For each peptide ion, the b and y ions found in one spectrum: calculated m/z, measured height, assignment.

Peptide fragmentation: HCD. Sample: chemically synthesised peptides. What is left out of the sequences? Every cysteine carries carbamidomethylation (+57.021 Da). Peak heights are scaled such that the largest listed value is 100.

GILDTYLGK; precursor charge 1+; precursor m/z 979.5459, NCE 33
147.113: 12 "y1"
171.113: 25 "b2"
204.134: 66 "y2"
284.197: 24 "b3"
317.218: 100 "y3"
399.224: 37 "b4"
480.282: 84 "y4"
500.271: 54 "b5"
581.329: 75 "y5"
663.335: 71 "b6"
696.356: 41 "y6"
776.419: 16 "b7"
809.440: 33 "y7"
833.440: 4 "b8"

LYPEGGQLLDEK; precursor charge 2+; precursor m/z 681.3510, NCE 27
276.155: 4 "y2"
277.155: 5 "b2"
391.182: 2 "y3"
504.266: 1 "y4"
543.277: 100 "y10 2+"
624.809: 4 "y11 2+"
859.452: 9 "y8"
988.495: 4 "y9"
1085.547: 20 "y10"
1086.547: 9 "b10"

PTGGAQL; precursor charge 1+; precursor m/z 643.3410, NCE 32
199.108: 34 "b2"
256.129: 19 "b3"
260.160: 32 "y2"
313.151: 53 "b4"
384.188: 100 "b5"
445.241: 17 "y5"
512.246: 71 "b6"
546.288: 13 "y6"

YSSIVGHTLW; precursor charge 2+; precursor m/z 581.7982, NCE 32
205.097: 100 "y1"
251.103: 69 "b2"
318.181: 13 "y2"
338.135: 13 "b3"
451.219: 6 "b4"
550.287: 7 "b5"
556.288: 28 "y4"
613.309: 54 "y5"
712.378: 78 "y6"
744.367: 10 "b7"
825.462: 20 "y7"
845.415: 21 "b8"
912.494: 61 "y8"
958.499: 13 "b9"
999.526: 37 "y9"

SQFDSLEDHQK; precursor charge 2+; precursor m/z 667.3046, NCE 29
147.113: 5 "y1"
216.098: 100 "b2"
275.171: 9 "y2"
363.166: 10 "b3"
412.230: 19 "y3"
428.712: 4 "y7 2+"
478.193: 4 "b4"
486.225: 3 "y8 2+"
527.257: 14 "y4"
559.759: 28 "y9 2+"
565.225: 3 "b5"
623.789: 4 "y10 2+"
656.300: 22 "y5"
769.384: 15 "y6"
856.416: 38 "y7"
971.443: 51 "y8"
1059.438: 4 "b9"
1118.511: 95 "y9"
1187.496: 3 "b10"

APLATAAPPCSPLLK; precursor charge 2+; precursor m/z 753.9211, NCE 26
147.113: 2 "y1"
169.097: 6 "b2"
282.181: 16 "b3"
353.218: 14 "b4"
454.266: 8 "b5"
456.255: 2 "y8 2+"
470.334: 4 "y4"
525.303: 17 "b6"
557.366: 1 "y5"
596.340: 28 "b7"
718.403: 5 "y14 2+"
814.449: 5 "y7"
911.502: 100 "y8"
982.539: 26 "y9"
1053.576: 15 "y10"
1154.624: 18 "y11"
1225.661: 8 "y12"
1247.645: 1 "b13"
1338.745: 3 "y13"
1360.729: 2 "b14"